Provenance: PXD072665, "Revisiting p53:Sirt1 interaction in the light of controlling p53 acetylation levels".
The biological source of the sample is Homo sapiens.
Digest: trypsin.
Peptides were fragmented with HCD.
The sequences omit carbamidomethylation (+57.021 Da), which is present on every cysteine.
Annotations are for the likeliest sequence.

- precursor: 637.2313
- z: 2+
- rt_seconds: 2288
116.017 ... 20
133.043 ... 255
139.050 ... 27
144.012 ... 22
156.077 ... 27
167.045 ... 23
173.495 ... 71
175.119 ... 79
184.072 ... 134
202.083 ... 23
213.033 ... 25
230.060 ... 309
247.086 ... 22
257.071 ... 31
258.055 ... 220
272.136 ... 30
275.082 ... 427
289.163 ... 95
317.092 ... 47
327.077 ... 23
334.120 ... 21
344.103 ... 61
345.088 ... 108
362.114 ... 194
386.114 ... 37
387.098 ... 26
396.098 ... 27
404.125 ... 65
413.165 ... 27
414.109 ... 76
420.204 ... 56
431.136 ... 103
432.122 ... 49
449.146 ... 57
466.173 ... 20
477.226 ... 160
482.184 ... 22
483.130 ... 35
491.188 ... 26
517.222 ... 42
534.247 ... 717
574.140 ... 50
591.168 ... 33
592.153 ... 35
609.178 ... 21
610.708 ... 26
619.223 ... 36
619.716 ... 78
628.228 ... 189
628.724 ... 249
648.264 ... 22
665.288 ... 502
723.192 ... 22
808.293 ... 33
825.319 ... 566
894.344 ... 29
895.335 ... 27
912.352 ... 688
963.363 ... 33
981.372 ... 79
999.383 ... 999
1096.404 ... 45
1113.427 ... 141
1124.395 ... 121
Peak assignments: 175.119 [y1], 289.163 [y2], 420.204 [y3], 477.226 [y4], 534.247 [y5], 665.288 [y6], 825.319 [y7], 413.165 [y7^2+], 912.352 [y8], 999.383 [y9], 1113.427 [y10], 275.082 [b2], 362.114 [b3], 449.146 [b4], 609.178 [b5], 272.136 [y2-17], 517.222 [y5-17], 648.264 [y6-17], 808.293 [y7-17], 894.344 [y8-18], 981.372 [y9-18], 491.188 [y9-18^2+], 1096.404 [y10-17], 257.071 [b2-18], 258.055 [b2-17], 344.103 [b3-18], 345.088 [b3-17], 431.136 [b4-18], 432.122 [b4-17], 591.168 [b5-18], 592.153 [b5-17], 723.192 [b6-17], 133.043 [a1], 247.086 [a2], 334.120 [a3], 628.228 [prec-18^2+], 628.724 [prec-17^2+], 184.072 [int. NS-18], 202.083 [int. NS]
Call: CNSSCMGGMNR
Match probability: 99%
Modifications: only the fixed ones; Chemical formula: C44H76N18O18S4; Precursor error: +1.0 ppm; Explained intensity: 84%; Bonds covered: 10 of 10; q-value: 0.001; Species: Homo sapiens; Neutral mass: 1272.448 Da; Order not shown by the fragments: none